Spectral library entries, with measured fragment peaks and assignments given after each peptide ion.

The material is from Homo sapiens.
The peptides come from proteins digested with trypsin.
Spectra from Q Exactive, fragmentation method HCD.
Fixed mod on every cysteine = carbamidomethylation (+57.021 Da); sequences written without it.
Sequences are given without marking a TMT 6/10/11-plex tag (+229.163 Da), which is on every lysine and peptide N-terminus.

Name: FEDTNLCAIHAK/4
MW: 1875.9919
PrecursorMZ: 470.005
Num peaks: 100
120.081 68 imm. F
133.043 62 imm. C(cam)
136.076 17
141.066 34
153.066 14
155.118 19
157.134 50
166.061 43
171.076 38
173.150 29
175.119 59
176.160 41
181.108 43 internal-HA-CO
183.113 100
187.054 15
199.071 33
200.139 51 internal-NL-CO
204.081 115 internal-CA-CO
209.103 78 internal-HA
209.129 33
223.155 15 internal-IH-CO
227.067 16
228.135 68 internal-NL
229.167 19
230.170 545 tag ion
232.075 148 internal-CA
234.124 15
248.181 134
251.150 52 internal-IH
254.150 62
274.122 64 internal-LC
280.129 14
284.160 19
292.189 15
292.690 646 y3++
297.155 16
297.682 44
304.177 28
320.668 16
322.188 75 internal-AIH
329.673 15
331.253 15
338.679 45
345.159 128 internal-LCA
349.227 41
349.243 120 a1+
349.734 20
351.167 62
354.224 14
355.195 116
367.231 42
371.138 45
376.276 559 y1+
377.239 403 b1+
381.177 17
384.750 120 y5++
388.165 34 internal-NLC
427.245 54
429.301 15 y2-H2O+
433.297 51
435.224 20
442.176 19
443.730 36
446.310 38
447.313 999 y2+
456.252 35 y6-NH3++
457.298 59
464.765 165 y6++
473.328 99
478.286 165 a2+
482.218 17 internal-CAIH
489.360 38
493.255 14
506.281 457 b2+
521.307 63 y7++
523.309 19
531.313 14
549.324 72
555.310 46
566.362 19 y3-H2O+
569.816 36 y8-NH3++
578.328 18 y8++
583.370 14
584.372 572 y3+
603.296 71 b3-H2O+
620.305 15
621.309 745 b3+
678.330 36
694.362 41 a4+
697.455 91 y4+
704.346 95 b4-H2O+
707.438 15
722.356 154 b4+
768.493 53 y5+
791.380 14
808.404 46 a5+
818.387 49 b5-H2O+
819.377 35 b5-NH3+
821.398 16
836.400 162 b5+
Conf.: 0.99

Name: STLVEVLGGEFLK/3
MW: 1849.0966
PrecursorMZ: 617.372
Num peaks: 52
120.081 127 imm. F
171.113 18 internal-LG
176.160 14
183.113 22
187.071 36 internal-GE
201.124 17 internal-VE-CO
228.134 42 internal-LGG
229.118 23 internal-VE
230.170 189 tag ion
231.112 16
233.165 21
244.093 56 internal-GGE
248.181 20
277.118 19 internal-EF
317.202 33 b1+
357.177 17 internal-LGGE
359.249 18 y1-NH3+
363.166 14
375.273 27
376.276 521 y1+
380.226 44
390.255 18 a2+
418.250 102 b2+
429.761 41
477.324 13
486.303 17
487.308 24
488.356 18
489.360 392 y2+
503.340 48 a3+
513.324 13 b3-H2O+
531.334 334 b3+
602.406 36 a4+
630.402 371 b4+
636.428 241 y3+
731.450 69 a5+
741.431 14 b5-H2O+
747.456 16 y4-H2O+
758.445 46
759.445 999 b5+
765.472 58 y4+
822.493 100 y5+
830.522 34 a6+
840.503 22 b6-H2O+
857.514 14
858.513 340 b6+
879.513 242 y6+
971.597 56 b7+
992.601 35 y7+
1028.624 14 b8+
1085.645 15 b9+
1214.687 25 b10+
Conf.: 0.99